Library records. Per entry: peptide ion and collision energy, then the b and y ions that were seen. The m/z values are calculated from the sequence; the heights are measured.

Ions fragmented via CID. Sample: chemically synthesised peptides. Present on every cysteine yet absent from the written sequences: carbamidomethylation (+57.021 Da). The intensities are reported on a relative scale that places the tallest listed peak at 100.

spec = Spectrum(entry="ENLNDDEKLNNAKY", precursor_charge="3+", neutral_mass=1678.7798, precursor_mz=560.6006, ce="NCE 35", mzs=[775.8759, 749.8602, 722.3832, 718.8544, 701.2737, 685.8127, 662.3124, 609.2991, 605.2910, 593.2728, 586.2467, 547.7775, 495.2562, 490.2640, 479.7093, 471.2198, 425.7427, 381.2133, 361.6952, 310.1761, 305.1532, 244.0928, 182.0812], intensities=[4, 6, 6, 25, 6, 1, 100, 22, 55, 2, 1, 7, 15, 13, 27, 2, 13, 7, 3, 3, 3, 2, 5], ion=["y13++", "b13++", "y6", "y12++", "b6", "b12++", "y11++", "y5", "y10++", "b10++", "b5", "y9++", "y4", "y8++", "b8++", "b4", "y7++", "y3", "y6++", "y2", "y5++", "b2", "y1"])

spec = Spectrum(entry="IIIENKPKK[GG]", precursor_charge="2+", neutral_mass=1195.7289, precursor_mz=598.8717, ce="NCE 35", mzs=[970.5680, 936.5877, 857.4839, 808.4927, 728.4413, 711.4399, 614.3984, 583.3450, 542.3297, 486.3035, 469.3021, 468.7975, 429.2456, 404.7500, 389.2507, 364.7243, 356.2236, 340.2595, 261.1557, 227.1754], intensities=[24, 8, 18, 2, 17, 6, 6, 7, 25, 100, 6, 5, 2, 5, 3, 3, 2, 4, 9, 10], ion=["y7", "b8", "y6", "b7", "y5", "b6", "y4", "b5", "y8++", "y3", "b4", "b8++", "y6++", "b7++", "y2", "y5++", "b6++", "b3", "y1", "b2"])

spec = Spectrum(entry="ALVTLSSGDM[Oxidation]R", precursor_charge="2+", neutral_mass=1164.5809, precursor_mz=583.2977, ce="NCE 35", mzs=[991.4765, 981.4670, 882.3986, 844.4411, 781.3509, 729.4141, 672.3926, 668.2668, 547.7792, 498.3286, 494.2028, 491.2371, 441.7029, 437.1813, 391.1791, 385.2445, 322.1544, 284.1969, 185.1284, 175.1190], intensities=[11, 9, 42, 3, 23, 36, 10, 100, 2, 33, 39, 30, 4, 18, 1, 13, 8, 9, 6, 2], ion=["b10", "y9", "y8", "b9", "y7", "b8", "b7", "y6", "y10++", "b5", "y4", "y9++", "y8++", "y3", "y7++", "b4", "y2", "b3", "b2", "y1"])

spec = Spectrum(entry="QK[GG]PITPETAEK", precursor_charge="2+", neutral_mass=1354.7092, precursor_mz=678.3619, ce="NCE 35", mzs=[1209.6110, 985.5201, 908.4836, 888.4673, 775.3832, 581.3406, 448.2402, 371.2037], intensities=[2, 100, 2, 2, 8, 3, 4, 29], ion=["b10", "y9", "b7", "y8", "y7", "b4", "y4", "b2"])

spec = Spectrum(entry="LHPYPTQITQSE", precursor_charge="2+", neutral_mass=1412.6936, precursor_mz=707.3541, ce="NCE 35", mzs=[1266.6477, 1179.6157, 1163.5579, 1066.5051, 1051.5571, 950.5094, 903.4418, 837.4254, 806.3890, 650.8120, 633.8275, 608.3191, 590.3115, 577.2828, 526.2822, 511.2664, 475.7584, 464.1987, 419.2163, 363.1510, 251.1503, 235.0925], intensities=[9, 45, 15, 4, 33, 100, 33, 27, 1, 10, 99, 5, 28, 22, 11, 23, 6, 28, 3, 7, 15, 12], ion=["b11", "b10", "y10", "y9", "b9", "b8", "y8", "b7", "y7", "y11++", "b11++", "b5", "b10++", "y5", "b9++", "b4", "b8++", "y4", "b7++", "y3", "b2", "y2"])

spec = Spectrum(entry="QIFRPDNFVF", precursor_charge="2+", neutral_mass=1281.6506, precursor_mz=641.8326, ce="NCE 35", mzs=[1117.5789, 1041.5153, 1018.5105, 894.4468, 871.4421, 738.3457, 577.8033, 559.2931, 545.3195, 526.2660, 509.7589, 412.2231, 389.2183, 265.1547, 242.1499], intensities=[5, 5, 11, 3, 2, 5, 3, 100, 25, 3, 44, 2, 2, 8, 3], ion=["b9", "y8", "b8", "y7", "b7", "y6", "y9++", "b9++", "b4", "y4", "b8++", "y3", "b3", "y2", "b2"])

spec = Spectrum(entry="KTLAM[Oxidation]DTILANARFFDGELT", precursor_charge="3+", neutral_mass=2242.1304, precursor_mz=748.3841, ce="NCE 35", mzs=[1062.5433, 1007.5012, 1006.0013, 941.4800, 912.9693, 855.4558, 781.9216, 708.3874, 630.3369, 534.2406, 233.1496], intensities=[17, 13, 100, 4, 17, 16, 4, 21, 2, 2, 2], ion=["b19++", "y18++", "b18++", "b17++", "b16++", "b15++", "b14++", "b13++", "b12++", "y5", "y2"])

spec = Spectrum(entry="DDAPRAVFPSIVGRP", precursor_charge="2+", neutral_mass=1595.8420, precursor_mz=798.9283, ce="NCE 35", mzs=[741.4148, 683.9013, 648.3828, 428.2616], intensities=[30, 100, 7, 2], ion=["y14++", "y13++", "y12++", "y4"])

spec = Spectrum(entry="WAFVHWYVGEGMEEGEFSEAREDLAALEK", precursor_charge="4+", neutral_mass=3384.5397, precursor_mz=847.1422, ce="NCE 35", mzs=[1463.6565, 1373.1211, 1332.6160, 1280.0814, 1275.5946, 1244.6481, 1198.5498, 1171.4966, 1149.0155, 1146.5520, 1135.9780, 1120.5048, 1115.6055, 1089.5305, 1080.4854, 1071.4568, 1067.1608, 1055.9835, 1044.5684, 1043.4817, 1037.4712, 1027.9407, 999.7765, 994.4589, 990.4621, 961.9525, 954.4065, 952.4184, 915.7498, 914.7237, 897.4312, 889.8852, 888.4673, 876.3814, 861.3745, 832.9099, 827.3987, 804.3992, 799.3689, 796.8532, 766.3461, 759.4247, 747.3390, 739.8779, 732.3319, 704.3248, 666.8116, 644.3978, 641.3195, 638.3009, 622.8277, 598.6232, 573.7796, 558.3064, 545.2689, 536.6019, 531.3137, 522.7878, 504.2605, 495.7347, 460.2766, 405.1921, 389.2395, 258.1237], intensities=[2, 1, 4, 3, 9, 1, 8, 4, 50, 8, 5, 12, 3, 23, 4, 8, 10, 57, 21, 38, 5, 29, 7, 11, 17, 100, 11, 11, 4, 3, 73, 7, 10, 2, 6, 95, 7, 25, 19, 15, 31, 6, 10, 30, 13, 9, 25, 5, 5, 7, 10, 3, 5, 7, 5, 2, 5, 3, 4, 3, 3, 2, 1, 2], ion=["b12", "y24++", "b11", "y23++", "b10", "y11", "y22++", "b20++", "y21++", "b9", "b19++", "y20++", "y10", "b8", "b28+++", "b18++", "y28+++", "y19++", "y9", "y27+++", "b27+++", "b17++", "b26+++", "y26+++", "b7", "y17++", "b16++", "b24+++", "y24+++", "b23+++", "y16++", "b15++", "y8", "b22+++", "b14++", "y15++", "b6", "y14++", "y22+++", "b13++", "y21+++", "y7", "y20+++", "y13++", "b12++", "y19+++", "b11++", "y6", "b5", "b10++", "y11++", "y16+++", "b9++", "y10++", "b8++", "y14+++", "y5", "y9++", "b4", "b7++", "y4", "b3", "y3", "b2"])